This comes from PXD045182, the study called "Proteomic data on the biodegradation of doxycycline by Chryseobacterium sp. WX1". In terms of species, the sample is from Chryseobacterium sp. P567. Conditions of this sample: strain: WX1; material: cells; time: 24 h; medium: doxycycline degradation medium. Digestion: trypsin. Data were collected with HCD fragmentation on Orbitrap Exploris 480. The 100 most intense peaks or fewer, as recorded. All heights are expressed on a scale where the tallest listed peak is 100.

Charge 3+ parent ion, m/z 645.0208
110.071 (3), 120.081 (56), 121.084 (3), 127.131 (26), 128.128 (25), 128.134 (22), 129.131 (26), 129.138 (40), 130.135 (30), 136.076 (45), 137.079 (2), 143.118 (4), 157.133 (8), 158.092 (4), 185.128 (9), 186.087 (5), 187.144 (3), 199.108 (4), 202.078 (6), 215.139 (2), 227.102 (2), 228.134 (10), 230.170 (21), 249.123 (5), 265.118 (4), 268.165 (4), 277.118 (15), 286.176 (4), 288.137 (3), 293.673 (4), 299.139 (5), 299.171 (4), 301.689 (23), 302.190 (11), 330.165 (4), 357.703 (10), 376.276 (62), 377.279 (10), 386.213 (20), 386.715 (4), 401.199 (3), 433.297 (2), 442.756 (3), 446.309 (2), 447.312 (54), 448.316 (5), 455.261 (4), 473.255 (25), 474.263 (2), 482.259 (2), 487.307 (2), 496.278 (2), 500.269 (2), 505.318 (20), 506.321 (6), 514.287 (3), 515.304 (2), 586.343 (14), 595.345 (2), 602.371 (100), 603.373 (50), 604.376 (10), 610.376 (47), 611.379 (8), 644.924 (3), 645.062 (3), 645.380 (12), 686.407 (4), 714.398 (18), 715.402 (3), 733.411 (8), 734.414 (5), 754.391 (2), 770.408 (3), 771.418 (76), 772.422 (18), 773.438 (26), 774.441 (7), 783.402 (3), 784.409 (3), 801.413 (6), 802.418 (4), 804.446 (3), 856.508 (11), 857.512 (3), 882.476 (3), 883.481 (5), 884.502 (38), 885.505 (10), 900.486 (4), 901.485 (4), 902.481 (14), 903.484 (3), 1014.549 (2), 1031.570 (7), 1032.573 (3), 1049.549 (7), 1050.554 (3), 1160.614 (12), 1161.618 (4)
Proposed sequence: [TMT6plex]-GADLQGLFEYYAK[TMT6plex], 0.99
Chemical formula: C85[13C]8H139N17[15N]2O25; Calculated mass: 1932.0399 Da; Precursor error: +0.4 ppm; Matched intensity: 66%; Bonds covered: 10 of 12; Source protein: Bifunctional NAD pyrophosphatase/5'-nucleotidase (EU348_14820, A0A411DPU3); Location: 147-159; Residues the ladder does not order: G1-D3
Identified fragments:
120.081 imm F
121.084 imm F iso1
127.131 reporter
128.128 reporter
128.134 reporter
129.131 reporter
129.138 reporter
130.135 reporter
136.076 imm Y
137.079 imm Y iso1
158.092 int(QG-CO)
186.087 int(QG)
230.170 intact tag
249.123 int(FE-CO)
277.118 int(FE)
299.171 int(LQG)
376.276 y1
377.279 y1 iso1
447.312 y2
448.316 y2 iso1
473.255 b3
474.263 b3 iso1
586.343 b4
610.376 y3
611.379 y3 iso1
686.407 a5
714.398 b5
715.402 b5 iso1
754.391 b6-NH3
771.418 b6
772.422 b6 iso1
773.438 y4
774.441 y4 iso1
856.508 a7
857.512 a7 iso1
884.502 b7
885.505 b7 iso1
902.481 y5
903.484 y5 iso1
1014.549 b8-NH3
1031.570 b8
1032.573 b8 iso1
1049.549 y6
1050.554 y6 iso1
1160.614 b9
1161.618 b9 iso1